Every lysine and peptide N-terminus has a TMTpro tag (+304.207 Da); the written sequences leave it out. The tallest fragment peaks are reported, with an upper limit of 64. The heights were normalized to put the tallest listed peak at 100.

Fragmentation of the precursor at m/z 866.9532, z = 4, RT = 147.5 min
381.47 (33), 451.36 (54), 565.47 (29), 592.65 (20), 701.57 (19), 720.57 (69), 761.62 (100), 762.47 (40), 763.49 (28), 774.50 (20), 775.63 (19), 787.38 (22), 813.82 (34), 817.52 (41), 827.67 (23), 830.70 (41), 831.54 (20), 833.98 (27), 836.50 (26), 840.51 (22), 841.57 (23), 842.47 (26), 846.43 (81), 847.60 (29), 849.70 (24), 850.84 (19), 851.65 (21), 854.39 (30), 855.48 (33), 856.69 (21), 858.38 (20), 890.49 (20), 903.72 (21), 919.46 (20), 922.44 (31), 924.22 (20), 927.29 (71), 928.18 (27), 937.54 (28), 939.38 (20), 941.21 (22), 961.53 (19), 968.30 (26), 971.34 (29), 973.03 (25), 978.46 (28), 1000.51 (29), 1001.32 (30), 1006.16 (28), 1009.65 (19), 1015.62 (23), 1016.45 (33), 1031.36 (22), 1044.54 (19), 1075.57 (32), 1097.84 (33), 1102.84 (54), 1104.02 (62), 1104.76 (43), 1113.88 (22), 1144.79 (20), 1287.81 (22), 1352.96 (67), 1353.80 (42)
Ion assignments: y1+ +K (451.36) | y2+ +N (565.47) | y4+ +PV (761.62) | y4++ (381.47) | y5+ +E (890.49) | b7+ (1097.84) | b10++ +DQV (720.57) | b11++ +W (813.82) | b13++ +NI (927.29) | b14++ +F (1000.51) | b15++ +S (1044.54) | b21++ (1352.96) | y4+ 13C (762.47)
Ranking: {"VHNESILDQVWNIFSEASNSEPVNK": "fairly confident"}
Calculated monoisotopic mass: 3463.7869 Da
Precursor mass error: -0.9 ppm
Explained intensity: 30%
Cleavages seen: 10 of 24
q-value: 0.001
Species: Homo sapiens
Measured neutral mass: 3463.784 Da
Order taken from the database: V1-L7, D8-V10, N12-I13, E16-S20, P22-V23

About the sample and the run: The sample under study is from Homo sapiens. Experimental condition: strain: HEK293T; material: cultured cells; extract: AHA-labelled newly synthesized proteins, streptavidin enrichment. The proteins underwent trypsin digestion. MS2 spectra: CID, acquired on Orbitrap Fusion Lumos. Low-resolution MS/MS; allow 0.5 m/z on fragment masses.